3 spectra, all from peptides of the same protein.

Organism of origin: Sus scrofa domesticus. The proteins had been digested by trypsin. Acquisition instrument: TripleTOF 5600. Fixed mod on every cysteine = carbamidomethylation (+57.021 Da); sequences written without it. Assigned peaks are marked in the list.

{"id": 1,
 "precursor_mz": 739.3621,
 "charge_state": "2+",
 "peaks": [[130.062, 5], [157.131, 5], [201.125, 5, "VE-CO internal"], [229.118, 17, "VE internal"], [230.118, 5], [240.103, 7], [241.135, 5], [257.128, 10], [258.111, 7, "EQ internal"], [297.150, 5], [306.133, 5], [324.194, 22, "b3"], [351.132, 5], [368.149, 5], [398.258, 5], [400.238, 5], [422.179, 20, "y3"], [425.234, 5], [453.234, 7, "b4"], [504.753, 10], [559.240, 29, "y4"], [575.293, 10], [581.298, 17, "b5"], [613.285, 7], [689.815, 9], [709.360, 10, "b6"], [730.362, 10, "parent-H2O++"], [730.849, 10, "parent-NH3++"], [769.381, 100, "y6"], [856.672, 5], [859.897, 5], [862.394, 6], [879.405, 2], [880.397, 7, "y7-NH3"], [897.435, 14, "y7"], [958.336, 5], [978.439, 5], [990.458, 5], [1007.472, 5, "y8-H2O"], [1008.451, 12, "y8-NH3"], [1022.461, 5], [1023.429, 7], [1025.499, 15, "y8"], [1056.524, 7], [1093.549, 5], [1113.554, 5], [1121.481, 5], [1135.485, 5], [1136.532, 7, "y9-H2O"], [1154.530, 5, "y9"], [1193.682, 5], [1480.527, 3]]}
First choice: (pyro)-QLVEQQPIHSCR
Confidence: 99%
Competing matches: nothing close

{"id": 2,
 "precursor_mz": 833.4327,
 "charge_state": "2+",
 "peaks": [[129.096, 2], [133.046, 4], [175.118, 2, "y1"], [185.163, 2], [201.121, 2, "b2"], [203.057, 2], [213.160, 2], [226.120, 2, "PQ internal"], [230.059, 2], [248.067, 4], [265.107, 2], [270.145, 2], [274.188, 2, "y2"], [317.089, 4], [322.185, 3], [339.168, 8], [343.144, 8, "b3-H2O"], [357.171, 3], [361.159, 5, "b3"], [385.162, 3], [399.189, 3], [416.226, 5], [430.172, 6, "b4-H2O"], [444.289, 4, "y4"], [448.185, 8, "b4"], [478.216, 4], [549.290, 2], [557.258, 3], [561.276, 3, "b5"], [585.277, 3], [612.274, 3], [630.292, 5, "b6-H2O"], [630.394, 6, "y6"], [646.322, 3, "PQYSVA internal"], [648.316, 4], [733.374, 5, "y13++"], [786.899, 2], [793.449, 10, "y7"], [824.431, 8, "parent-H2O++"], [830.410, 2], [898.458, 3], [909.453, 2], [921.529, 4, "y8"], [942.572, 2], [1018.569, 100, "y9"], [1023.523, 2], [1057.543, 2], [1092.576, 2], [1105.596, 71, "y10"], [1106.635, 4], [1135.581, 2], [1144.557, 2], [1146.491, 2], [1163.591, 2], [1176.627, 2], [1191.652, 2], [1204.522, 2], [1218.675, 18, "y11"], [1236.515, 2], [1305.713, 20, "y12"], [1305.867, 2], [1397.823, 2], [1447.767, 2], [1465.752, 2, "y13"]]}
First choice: LSCSLSPQYSVAVVR
Confidence: 99%
Competing matches: nothing close

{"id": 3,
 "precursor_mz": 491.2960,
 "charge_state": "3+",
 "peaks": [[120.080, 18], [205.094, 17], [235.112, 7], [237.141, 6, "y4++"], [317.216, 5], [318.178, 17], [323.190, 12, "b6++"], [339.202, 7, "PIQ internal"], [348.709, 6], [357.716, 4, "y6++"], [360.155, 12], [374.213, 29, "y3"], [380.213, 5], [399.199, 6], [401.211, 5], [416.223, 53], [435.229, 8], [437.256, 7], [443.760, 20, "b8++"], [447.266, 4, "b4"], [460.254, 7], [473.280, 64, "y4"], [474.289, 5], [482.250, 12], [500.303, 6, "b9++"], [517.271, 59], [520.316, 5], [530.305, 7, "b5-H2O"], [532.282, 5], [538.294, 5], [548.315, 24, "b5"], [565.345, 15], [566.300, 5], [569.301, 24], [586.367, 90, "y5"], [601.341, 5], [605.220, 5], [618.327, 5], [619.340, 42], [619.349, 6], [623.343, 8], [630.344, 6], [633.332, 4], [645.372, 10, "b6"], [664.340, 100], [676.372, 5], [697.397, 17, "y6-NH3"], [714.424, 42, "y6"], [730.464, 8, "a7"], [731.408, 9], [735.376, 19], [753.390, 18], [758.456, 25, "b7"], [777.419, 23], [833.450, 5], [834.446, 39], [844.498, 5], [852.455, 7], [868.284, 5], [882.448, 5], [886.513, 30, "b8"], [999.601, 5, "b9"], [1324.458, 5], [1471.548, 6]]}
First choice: LPHVTPIQIVQAR
Confidence: 99%
Competing matches: nothing close

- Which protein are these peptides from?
  Radial spoke head 6 homolog A (RSPH6A, A0A287AGL6).

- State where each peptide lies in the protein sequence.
  QLVEQQPIHSCR (340-351), LPHVTPIQIVQAR (449-461), LSCSLSPQYSVAVVR (619-633).

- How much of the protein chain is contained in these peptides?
  6%, that is 40 of 725 residues.